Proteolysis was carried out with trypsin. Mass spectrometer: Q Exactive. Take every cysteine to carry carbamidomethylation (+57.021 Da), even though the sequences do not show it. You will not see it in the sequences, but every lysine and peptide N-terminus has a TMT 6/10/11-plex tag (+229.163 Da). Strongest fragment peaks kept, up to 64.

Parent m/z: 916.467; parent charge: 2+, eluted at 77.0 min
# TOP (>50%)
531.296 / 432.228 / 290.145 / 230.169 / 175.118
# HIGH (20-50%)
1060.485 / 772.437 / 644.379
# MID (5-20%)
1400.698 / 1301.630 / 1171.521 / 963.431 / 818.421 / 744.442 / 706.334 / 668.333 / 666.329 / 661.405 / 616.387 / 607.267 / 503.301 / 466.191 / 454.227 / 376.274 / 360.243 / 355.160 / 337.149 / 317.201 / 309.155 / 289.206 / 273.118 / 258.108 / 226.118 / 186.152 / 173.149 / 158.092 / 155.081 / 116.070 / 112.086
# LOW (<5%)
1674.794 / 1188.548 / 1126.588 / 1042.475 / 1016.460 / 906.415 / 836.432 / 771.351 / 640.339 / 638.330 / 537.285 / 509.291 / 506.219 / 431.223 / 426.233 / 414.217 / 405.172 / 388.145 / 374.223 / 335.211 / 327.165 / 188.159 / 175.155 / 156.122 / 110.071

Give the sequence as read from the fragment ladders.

Precursor record: m/z 916.467 | charge 2+ | neutral mass 1830.919 Da.

The y ladder begins at 19.018 (water plus a proton) and is read from the C-terminus:
y1 175.118: +156.100 = R
y2 290.145: +115.027 = D
y3 405.172: +115.027 = D
y4 506.219: +101.047 = T
y5 607.267: +101.048 = T
y6 706.334: +99.067 = V
y8 906.415: +200.081 = possibly A + E (order not shown)
y9 963.431: +57.016 = G
y10 1060.485: +97.054 = P
y11 1188.548: +128.063 = Q
y12 1301.630: +113.082 = L/I
y13 1400.698: +99.068 = V
What is left from the last y ion to MH+: 431.23 = possibly A + M, or D + S, after taking off the terminal +229.16 (order not shown)

Start at 1.007 (a proton) and follow the b series from the N-terminus:
b1 317.201: +316.194 = S with the terminal +229.16
b2 432.228: +115.027 = D
b3 531.296: +99.068 = V
b4 644.379: +113.083 = L/I
b5 772.437: +128.058 = Q
b ion 1126.588: +354.151 = an unresolved gap

Together the steps give SDVLQPG[200.081 Da]VTTDDR, with each open stretch written as its mass. Read L as L or I.

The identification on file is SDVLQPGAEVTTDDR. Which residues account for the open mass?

200.081: AE, 200.080 by calculation
Total: 1830.916 Da calculated, 1830.919 Da from the precursor.

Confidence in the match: very strong, 99%
Identified fragments: 175.12 (y1), 290.15 (y2), 405.17 (y3), 506.22 (y4), 607.27 (y5), 706.33 (y6), 906.42 (y8), 963.43 (y9), 1060.49 (y10), 1188.55 (y11), 1301.63 (y12), 1400.70 (y13), 317.20 (b1), 432.23 (b2), 531.30 (b3), 644.38 (b4), 772.44 (b5), 1126.59 (b9), 158.09 (y1-NH3), 273.12 (y2-NH3), 388.15 (y3-NH3), 1042.48 (y10-H2O), 1171.52 (y11-NH3), 414.22 (b2-H2O), 289.21 (a1), 503.30 (a3), 616.39 (a4), 744.44 (a5), 155.08 (internal PG), 226.12 (internal QP), 258.11 (internal GAE), 355.16 (internal PGAE), 454.23 (internal PGAEV), 112.09 (Imm-R-NH3), 230.17 (intact tag)